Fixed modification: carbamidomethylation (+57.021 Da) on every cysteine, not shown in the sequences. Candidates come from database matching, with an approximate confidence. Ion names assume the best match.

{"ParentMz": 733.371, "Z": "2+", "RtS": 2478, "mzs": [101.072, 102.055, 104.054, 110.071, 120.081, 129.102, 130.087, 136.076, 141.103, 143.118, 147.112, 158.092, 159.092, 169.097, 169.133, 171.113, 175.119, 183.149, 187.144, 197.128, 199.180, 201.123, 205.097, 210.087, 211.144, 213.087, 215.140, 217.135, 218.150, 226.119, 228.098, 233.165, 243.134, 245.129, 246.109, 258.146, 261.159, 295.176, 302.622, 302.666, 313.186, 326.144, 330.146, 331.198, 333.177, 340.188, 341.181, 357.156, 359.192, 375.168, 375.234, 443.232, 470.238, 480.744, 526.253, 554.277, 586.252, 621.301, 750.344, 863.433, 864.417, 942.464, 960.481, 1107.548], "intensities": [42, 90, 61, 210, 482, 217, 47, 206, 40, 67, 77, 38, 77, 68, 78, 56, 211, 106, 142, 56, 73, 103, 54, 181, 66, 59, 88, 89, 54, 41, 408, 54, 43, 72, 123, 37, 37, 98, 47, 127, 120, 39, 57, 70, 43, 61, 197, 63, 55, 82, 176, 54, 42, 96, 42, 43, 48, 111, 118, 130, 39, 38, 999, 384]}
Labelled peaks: {"y1 +R": 175.119, "y3 +LS": 375.234, "y5 +MD": 621.301, "y6 +E": 750.344, "y7 +L": 863.433, "y8 +P": 960.481, "y8^2": 480.744, "y9 +F": 1107.548, "y9^2": 554.277, "b3 +GST": 246.109, "b4 +I": 359.192, "y1-17": 158.092, "y8-18": 942.464, "b3-18": 228.098, "b4-18": 341.181, "a4": 331.198, "internal-PL-28": 183.149, "internal-TI-28": 187.144, "internal-TI-18": 197.128, "internal-LS": 201.123, "internal-PL": 211.144, "internal-TI": 215.140, "internal-FP-28": 217.135, "internal-IF-28": 233.165, "internal-LE": 243.134, "internal-FP": 245.129, "internal-IF": 261.159, "internal-PLE": 340.188, "internal-PLEMD": 586.252, "E immonium": 102.055, "M immonium": 104.054, "F immonium": 120.081}
Possible peptides: {"GSTIFPLEMDLSR": "99%"}
Mods: none
Formula: C64H104N16O21S
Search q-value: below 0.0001
From protein: PRKCA binding protein (A0A0S4MKR8)
Protein's organism: Echinococcus multilocularis
Stretches of unproven order: G1-T3, M9-D10, L11-S12

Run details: Sample organism: Echinococcus multilocularis. Sample conditions: material: metacestode vesicle tissue; method: nanoLC C18, Q Exactive, data-dependent label-free. Digestion enzyme: trypsin. The data were collected using HCD fragmentation.